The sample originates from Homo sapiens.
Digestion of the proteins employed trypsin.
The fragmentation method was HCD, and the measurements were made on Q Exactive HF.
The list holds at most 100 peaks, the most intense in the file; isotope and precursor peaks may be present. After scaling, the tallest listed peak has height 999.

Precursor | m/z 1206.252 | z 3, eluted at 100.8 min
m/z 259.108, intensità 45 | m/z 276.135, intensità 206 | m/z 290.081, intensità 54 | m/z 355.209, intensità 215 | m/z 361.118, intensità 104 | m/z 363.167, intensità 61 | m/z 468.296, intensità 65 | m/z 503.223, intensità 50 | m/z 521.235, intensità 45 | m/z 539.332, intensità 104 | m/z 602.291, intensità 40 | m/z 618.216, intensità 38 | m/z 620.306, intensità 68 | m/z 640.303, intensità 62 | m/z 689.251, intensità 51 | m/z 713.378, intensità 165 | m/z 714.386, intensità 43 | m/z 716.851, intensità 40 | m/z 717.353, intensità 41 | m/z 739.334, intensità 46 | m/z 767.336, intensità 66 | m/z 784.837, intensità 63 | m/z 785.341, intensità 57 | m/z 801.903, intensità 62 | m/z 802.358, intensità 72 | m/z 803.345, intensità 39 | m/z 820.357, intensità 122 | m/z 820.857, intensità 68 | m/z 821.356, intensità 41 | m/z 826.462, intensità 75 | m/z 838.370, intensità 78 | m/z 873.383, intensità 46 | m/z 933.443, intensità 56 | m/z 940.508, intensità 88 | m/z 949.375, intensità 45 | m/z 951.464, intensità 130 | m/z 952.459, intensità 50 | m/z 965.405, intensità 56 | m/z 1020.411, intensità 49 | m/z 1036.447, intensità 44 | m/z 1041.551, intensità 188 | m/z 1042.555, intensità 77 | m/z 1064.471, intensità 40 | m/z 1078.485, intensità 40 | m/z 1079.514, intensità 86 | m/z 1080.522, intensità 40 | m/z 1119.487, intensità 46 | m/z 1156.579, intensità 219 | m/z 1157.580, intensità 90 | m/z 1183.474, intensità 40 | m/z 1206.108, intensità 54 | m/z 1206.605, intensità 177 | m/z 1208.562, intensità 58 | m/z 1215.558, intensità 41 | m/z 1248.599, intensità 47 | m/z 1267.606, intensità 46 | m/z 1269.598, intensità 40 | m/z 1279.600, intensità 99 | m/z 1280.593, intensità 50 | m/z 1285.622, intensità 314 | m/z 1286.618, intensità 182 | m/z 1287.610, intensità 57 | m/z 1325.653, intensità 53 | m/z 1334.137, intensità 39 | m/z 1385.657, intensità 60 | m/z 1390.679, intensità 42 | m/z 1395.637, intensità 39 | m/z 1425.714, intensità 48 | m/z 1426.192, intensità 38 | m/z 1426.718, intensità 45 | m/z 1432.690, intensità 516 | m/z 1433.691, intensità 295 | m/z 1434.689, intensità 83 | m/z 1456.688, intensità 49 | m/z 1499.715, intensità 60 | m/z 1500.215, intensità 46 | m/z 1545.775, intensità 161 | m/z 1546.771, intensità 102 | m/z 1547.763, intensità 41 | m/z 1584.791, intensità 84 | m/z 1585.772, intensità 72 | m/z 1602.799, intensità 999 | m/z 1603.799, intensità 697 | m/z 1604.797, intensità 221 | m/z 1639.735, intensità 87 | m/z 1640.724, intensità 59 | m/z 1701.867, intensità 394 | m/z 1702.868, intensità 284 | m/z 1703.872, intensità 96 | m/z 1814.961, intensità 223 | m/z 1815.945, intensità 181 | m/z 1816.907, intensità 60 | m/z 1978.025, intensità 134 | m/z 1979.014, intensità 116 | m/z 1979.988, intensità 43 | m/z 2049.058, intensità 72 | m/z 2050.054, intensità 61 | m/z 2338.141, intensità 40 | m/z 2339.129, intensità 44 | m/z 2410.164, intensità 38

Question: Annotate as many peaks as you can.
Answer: 355.209: y3 +HAK, 468.296: y4 +I, 539.332: y5 +A, 713.378: y6 +C[Propionamide], 826.462: y7 +L, 940.508: y8 +N, 1041.551: y9 +T, 1156.579: y10 +D, 1285.622: y11 +E, 1432.690: y12 +F, 716.851: y12++, 1545.775: y13 +L, 1602.799: y14 +G, 801.903: y14++, 1701.867: y15 +V, 1814.961: y16 +L, 1978.025: y17 +Y, 2049.058: y18 +A, 2338.141: y20 +C[Carbamidomethyl]E, 1269.598: y22++ +EA, 1425.714: y25++ +ALQ, 276.135: b2 +FQ, 363.167: b3 +S, 521.235: b5 +SA, 620.306: b6 +V, 767.336: b7 +M[Oxidation], 838.370: b8 +A, 951.464: b9 +L, 1079.514: b10 +Q, 1208.562: b11 +E, 1279.600: b12 +A, 1639.735: b15 +C[Carbamidomethyl]EA, 1267.606: y11-H2O, 1584.791: y14-H2O, 1585.772: y14-NH3, 259.108: b2-NH3, 503.223: b5-H2O, 602.291: b6-H2O, 820.357: b8-H2O, 933.443: b9-H2O, 290.081: internal C[Carbamidomethyl]E, 361.118: internal EAC[Carbamidomethyl], 714.386: y6 isotope, 717.353: y12++ isotope, 821.356: b8-H2O isotope, 952.459: b9 isotope, 1042.555: y9 isotope, 1080.522: b10 isotope, 1157.580: y10 isotope, 1280.593: b12 isotope, 1286.618: y11 isotope, 1433.691: y12 isotope, 1434.689: y12 2nd isotope, 1546.771: y13 isotope, 1547.763: y13 2nd isotope, 1603.799: y14 isotope, 1604.797: y14 2nd isotope, 1702.868: y15 isotope, 1703.872: y15 2nd isotope, 1979.014: y17 isotope, 2050.054: y18 isotope, 2339.129: y20 isotope

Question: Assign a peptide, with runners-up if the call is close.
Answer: FQSSAVM[Oxidation]ALQEAC[Carbamidomethyl]EAYLVGLFEDTNLC[Propionamide]AIHAK, 0.90

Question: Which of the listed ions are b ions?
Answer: b2, b3, b5, b6, b7, b8, b9, b10, b11, b12 and b15.